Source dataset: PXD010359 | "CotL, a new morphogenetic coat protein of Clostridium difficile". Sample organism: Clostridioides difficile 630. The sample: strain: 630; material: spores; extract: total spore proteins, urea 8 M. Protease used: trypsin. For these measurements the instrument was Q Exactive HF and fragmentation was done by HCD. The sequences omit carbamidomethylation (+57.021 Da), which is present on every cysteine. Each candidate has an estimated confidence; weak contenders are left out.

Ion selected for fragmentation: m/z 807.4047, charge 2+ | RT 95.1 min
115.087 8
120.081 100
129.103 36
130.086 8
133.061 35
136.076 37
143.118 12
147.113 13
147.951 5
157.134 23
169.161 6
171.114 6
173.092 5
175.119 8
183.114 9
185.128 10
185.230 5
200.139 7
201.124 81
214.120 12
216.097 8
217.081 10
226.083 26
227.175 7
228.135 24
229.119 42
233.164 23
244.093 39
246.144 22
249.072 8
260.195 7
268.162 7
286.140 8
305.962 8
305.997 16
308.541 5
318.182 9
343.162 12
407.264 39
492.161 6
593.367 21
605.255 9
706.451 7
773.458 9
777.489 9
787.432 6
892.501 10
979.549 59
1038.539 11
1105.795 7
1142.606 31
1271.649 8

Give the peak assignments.
147.113 y(1) +K, 260.195 y(2) +L, 407.264 y(3) +F, 593.367 y(5) +SV, 706.451 y(6) +I, 777.489 y(7) +A, 979.549 y(9) +SD, 1142.606 y(10) +Y, 1271.649 y(11) +E, 229.119 b(2) +DL, 343.162 b(3) +N, 129.103 y(1)-H2O, 130.086 y(1)-NH3, 201.124 a(2), 157.134 internal AI-CO, 185.128 internal AI, 200.139 internal LN-CO, 216.097 internal NE-CO, 226.083 internal NE-H2O, 228.135 internal LN, 244.093 internal NE, 120.081 immonium F, 136.076 immonium Y

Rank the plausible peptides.
DLNEYSDAISVFLK, probability 99%

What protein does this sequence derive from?
D-alanine--D-alanyl carrier protein ligase (dltA, Q183T6), residues 29 to 42.

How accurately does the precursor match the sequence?
The m/z calculates to 807.4065, so the error is -2.2 ppm.

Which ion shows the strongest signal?
Assignment for m/z 120.081: immonium F, i.e. the immonium ion of phenylalanine.